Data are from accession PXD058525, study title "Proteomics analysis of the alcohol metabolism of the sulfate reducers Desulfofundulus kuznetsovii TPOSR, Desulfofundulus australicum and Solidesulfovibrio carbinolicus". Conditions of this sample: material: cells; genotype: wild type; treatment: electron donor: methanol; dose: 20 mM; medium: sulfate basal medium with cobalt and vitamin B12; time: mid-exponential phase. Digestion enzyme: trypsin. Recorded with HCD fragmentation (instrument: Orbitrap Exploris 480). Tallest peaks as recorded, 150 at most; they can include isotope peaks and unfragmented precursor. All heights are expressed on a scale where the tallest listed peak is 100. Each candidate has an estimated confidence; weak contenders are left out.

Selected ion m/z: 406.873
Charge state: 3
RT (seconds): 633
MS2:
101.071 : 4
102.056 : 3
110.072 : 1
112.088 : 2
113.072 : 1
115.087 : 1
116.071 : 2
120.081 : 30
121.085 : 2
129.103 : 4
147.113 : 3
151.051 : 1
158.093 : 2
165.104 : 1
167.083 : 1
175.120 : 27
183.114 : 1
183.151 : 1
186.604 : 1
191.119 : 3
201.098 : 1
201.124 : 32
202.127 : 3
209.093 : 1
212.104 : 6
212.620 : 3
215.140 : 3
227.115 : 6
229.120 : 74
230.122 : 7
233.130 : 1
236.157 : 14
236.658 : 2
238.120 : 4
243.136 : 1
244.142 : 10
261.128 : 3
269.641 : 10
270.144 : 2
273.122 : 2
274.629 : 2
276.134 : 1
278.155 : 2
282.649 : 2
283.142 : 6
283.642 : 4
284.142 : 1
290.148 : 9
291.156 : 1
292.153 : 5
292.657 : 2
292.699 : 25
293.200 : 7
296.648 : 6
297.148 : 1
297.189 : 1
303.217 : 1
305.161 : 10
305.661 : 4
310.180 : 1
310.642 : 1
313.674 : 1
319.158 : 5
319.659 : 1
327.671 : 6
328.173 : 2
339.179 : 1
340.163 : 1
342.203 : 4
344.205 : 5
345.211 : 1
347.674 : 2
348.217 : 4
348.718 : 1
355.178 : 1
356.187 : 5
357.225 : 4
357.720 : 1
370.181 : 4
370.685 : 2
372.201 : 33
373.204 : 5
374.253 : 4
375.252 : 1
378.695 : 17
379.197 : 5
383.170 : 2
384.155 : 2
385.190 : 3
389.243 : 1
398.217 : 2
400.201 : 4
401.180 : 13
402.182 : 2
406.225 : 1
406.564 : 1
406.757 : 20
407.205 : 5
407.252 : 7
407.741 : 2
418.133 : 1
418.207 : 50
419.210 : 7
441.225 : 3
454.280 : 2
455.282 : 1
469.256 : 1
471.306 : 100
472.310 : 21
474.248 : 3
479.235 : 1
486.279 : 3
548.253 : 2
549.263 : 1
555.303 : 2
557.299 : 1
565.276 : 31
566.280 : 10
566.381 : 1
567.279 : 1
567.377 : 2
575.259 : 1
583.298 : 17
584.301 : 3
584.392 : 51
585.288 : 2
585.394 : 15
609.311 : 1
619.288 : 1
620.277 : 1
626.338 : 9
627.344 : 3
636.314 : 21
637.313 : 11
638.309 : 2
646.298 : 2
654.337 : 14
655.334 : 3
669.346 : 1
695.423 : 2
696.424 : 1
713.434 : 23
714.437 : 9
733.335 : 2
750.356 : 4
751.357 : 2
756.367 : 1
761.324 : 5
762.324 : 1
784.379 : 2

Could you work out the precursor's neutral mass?
1217.597 Da, the result of (m/z minus 1.00728) times 3.

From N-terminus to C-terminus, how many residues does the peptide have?
A total of 10 residues.

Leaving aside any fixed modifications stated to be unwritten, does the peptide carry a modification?
Nope.

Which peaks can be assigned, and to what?
* 175.120 = y1
* 290.148 = y2
* 418.207 = y3
* 565.276 = y4
* 283.142 = y4^2
* 636.314 = y5
* 750.356 = y6
* 244.142 = b2
* 372.201 = b3
* 186.604 = b3^2
* 469.256 = b4
* 583.298 = b5
* 292.153 = b5^2
* 654.337 = b6
* 327.671 = b6^2
* 158.093 = y1-17
* 273.122 = y2-17
* 400.201 = y3-18
* 401.180 = y3-17
* 548.253 = y4-17
* 274.629 = y4-17^2
* 619.288 = y5-17
* 733.335 = y6-17
* 479.235 = y8-18^2
* 227.115 = b2-17
* 355.178 = b3-17
* 319.158 = b6-17^2
* 784.379 = b7-17
* 344.205 = a3
* 555.303 = a5
* 626.338 = a6
* 340.163 = QPN internal
* 101.071 = Q immonium
* 112.088 = R-17 immonium
* 120.081 = F immonium
* 121.085 = F immonium iso1
* 283.642 = y4^2 iso1
* 284.142 = y4^2 iso2
* 292.657 = b5^2 iso1
* 319.659 = b6-17^2 iso1
* 328.173 = b6^2 iso1
* 345.211 = a3 iso1
* 373.204 = b3 iso1
* 402.182 = y3-17 iso1
* 419.210 = y3 iso1
* 566.280 = y4 iso1
* 567.279 = y4 iso2
* 584.301 = b5 iso1
* 627.344 = a6 iso1
* 637.313 = y5 iso1
* 751.357 = y6 iso1

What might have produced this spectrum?
SRQPNAFQDR, probability 0.99
Probably co-isolated: VELPAKR (2+), giving b2 229.120, y2 303.217, b3 342.203, y3 374.253, y4 471.306, y5 584.392, y6 713.434